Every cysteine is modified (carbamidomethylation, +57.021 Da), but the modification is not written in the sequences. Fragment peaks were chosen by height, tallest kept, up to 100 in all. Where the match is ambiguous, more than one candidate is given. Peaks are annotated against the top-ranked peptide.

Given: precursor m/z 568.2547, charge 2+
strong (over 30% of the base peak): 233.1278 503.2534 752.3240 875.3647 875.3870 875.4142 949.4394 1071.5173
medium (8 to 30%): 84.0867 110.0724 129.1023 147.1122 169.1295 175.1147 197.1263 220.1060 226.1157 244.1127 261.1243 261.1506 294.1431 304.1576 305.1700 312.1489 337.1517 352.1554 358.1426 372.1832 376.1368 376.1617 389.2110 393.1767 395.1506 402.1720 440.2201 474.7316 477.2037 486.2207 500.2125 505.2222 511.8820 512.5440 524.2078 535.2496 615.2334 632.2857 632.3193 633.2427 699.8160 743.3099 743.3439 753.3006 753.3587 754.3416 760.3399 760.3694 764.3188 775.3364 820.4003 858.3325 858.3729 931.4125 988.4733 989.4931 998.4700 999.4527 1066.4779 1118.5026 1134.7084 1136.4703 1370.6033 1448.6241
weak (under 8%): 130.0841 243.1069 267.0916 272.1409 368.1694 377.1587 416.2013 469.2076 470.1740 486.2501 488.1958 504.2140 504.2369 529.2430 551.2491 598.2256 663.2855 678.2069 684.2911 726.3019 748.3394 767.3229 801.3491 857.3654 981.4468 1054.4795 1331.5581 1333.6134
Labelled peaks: y1 +K 147.1122, y2 +N 261.1506, y3 +Q 389.2110, y4 +N 503.2534, y6 +QE 760.3694, y7 +D 875.3870, y8 +L 988.4733, b2 +M[Oxidation]L 261.1243, b4 +DQ 504.2140, b5 +E 633.2427, b7 +NQ 875.3647, y1-18 129.1023, y1-17 130.0841, y3-17 372.1832, y6-17 743.3439, y7-18 857.3654, y7-17 858.3729, y8-17(2+) 486.2207, b2-64 197.1263, b3-18 358.1426, b5-18 615.2334, b7-17 858.3325, a2 233.1278
Putative peptide: M[Oxidation]LDQENQNK - 99%
PTMs: oxidation on M1 | Calculated mass: 1134.4975 Da | Precursor error: -2.4 ppm | Backbone bonds with an ion: 8 of 8 | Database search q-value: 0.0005 | Neutral mass: 1134.495 Da | Residues whose order the peaks leave open: none

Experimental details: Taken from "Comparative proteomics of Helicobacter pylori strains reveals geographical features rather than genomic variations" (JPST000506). Recorded for this sample: organism: Helicobacter pylori. The digestion used trypsin.